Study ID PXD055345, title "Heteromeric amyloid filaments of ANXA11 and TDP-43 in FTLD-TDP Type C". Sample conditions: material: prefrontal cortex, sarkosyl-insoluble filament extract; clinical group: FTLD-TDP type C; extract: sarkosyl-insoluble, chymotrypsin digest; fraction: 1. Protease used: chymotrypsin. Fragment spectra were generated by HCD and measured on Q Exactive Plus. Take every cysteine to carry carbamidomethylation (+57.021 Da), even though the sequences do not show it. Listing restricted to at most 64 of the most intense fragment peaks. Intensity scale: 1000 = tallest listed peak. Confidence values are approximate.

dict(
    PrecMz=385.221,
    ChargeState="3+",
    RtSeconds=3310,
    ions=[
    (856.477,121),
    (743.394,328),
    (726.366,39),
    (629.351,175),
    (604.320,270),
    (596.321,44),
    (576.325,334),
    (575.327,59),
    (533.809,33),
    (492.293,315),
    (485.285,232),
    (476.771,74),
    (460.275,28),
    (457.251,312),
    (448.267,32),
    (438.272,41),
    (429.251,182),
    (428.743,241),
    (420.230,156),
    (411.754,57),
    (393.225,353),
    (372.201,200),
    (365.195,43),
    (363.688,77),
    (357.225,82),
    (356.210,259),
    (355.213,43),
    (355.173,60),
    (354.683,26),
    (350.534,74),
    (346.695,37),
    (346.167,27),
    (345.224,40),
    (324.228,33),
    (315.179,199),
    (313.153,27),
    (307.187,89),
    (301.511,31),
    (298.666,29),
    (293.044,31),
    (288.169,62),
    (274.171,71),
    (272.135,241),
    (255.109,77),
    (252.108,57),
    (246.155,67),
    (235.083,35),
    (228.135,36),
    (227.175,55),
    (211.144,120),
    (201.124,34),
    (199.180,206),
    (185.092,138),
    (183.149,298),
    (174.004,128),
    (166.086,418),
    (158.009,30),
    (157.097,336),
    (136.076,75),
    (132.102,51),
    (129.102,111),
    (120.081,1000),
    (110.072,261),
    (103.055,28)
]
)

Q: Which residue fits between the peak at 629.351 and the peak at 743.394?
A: Taking the difference yields 114.043, in agreement with asparagine (N), residue mass 114.043.

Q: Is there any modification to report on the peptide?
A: No reportable modification.

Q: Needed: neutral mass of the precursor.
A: Taking the proton mass 1.00728 off the m/z and then multiplying by 3 gives 1152.641 Da.

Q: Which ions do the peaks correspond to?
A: immonium F at 120.081, y1 at 166.086, y3 at 393.225, a2 at 157.097, y6 at 743.394, y4 at 492.293, internal-PI-CO at 183.149, immonium H at 110.072, y9+++ at 356.210, y7++ at 428.743, y8++ at 485.285, internal-II-CO at 199.180, y6++ at 372.201, y5++ at 315.179, y5 at 629.351, y7-NH3++ at 420.230, b2 at 185.092, y7 at 856.477, internal-PI at 211.144, y6-NH3++ at 363.688, y8-NH3++ at 476.771, internal-PIINH at 575.327, internal-NH at 252.108, internal-II at 227.175, internal-INH at 365.195, internal-PIIN at 438.272, y6-NH3 at 726.366, internal-IN at 228.135, y9++ at 533.809, internal-PII at 324.228

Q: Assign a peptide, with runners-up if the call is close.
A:
* SPIINHVARF, near certain